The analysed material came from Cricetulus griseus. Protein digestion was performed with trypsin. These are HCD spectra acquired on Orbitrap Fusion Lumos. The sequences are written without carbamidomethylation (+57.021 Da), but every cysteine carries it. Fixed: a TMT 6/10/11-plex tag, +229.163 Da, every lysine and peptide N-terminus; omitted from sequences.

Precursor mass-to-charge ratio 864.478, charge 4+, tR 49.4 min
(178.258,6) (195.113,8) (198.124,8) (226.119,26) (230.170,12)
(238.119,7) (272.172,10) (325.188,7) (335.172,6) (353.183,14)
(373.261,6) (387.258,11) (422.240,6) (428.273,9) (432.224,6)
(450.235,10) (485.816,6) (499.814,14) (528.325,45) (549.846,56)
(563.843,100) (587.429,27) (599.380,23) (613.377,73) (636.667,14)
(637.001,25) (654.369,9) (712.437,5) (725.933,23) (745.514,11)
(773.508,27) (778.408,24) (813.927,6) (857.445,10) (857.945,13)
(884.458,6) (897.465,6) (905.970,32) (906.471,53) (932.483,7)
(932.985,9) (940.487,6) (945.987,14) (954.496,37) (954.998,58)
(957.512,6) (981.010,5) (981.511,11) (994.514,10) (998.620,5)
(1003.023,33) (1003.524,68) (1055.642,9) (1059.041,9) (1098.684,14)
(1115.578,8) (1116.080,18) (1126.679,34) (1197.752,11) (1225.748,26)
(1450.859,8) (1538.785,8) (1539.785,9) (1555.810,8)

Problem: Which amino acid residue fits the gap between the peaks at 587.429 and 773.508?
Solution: Difference 186.079, in line with tryptophan (W) (residue mass 186.079).

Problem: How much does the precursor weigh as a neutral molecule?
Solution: The m/z less the proton mass (1.00728), all multiplied by 4, is 3453.883 Da.

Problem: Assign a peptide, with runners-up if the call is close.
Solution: KWPQGAVPQPPPSAPATTEVTTTPERPR
Reliability: confident
Not ruled out: none in contention

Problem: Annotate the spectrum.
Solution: 195.11 is int. PP, 198.12 is int. PQ-CO, 226.12 is int. PQ, 230.17 is tag ion, 272.17 is y2, 325.19 is int. VPQ, 353.18 is int. PPSA, 387.26 is b2^2, 422.24 is int. VPQP, 428.27 is y3, 450.24 is int. PPPSA, 499.81 is b4^2, 528.33 is b5^2, 563.84 is b6^2, 587.43 is b1, 613.38 is b7^2, 636.67 is y18^3, 637.00 is y18^3 iso1, 654.37 is y5, 725.93 is b9^2, 745.51 is a2, 773.51 is b2, 778.41 is y14^2, 813.93 is y15^2, 857.45 is y16^2, 857.95 is y16^2 iso1, 897.47 is y17-NH3^2, 905.97 is y17^2, 906.47 is y17^2 iso1, 940.49 is y8-NH3, 945.99 is y18-NH3^2, 954.50 is y18^2, 955.00 is y18^2 iso1, 957.51 is y8, 994.51 is y19-NH3^2, 998.62 is b4, 1003.02 is y19^2, 1003.52 is y19^2 iso1, 1055.64 is b5, 1098.68 is a6, 1115.58 is y21^2, 1116.08 is y21^2 iso1, 1126.68 is b6, 1197.75 is a7, 1225.75 is b7, 1450.86 is b9, 1538.79 is y14-NH3, 1539.79 is y14-NH3 iso1, 1555.81 is y14

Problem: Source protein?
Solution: Multifunctional protein CAD (Cad, A0A9J7GDP4), residues 1811 to 1838 (shared; other genes: 1).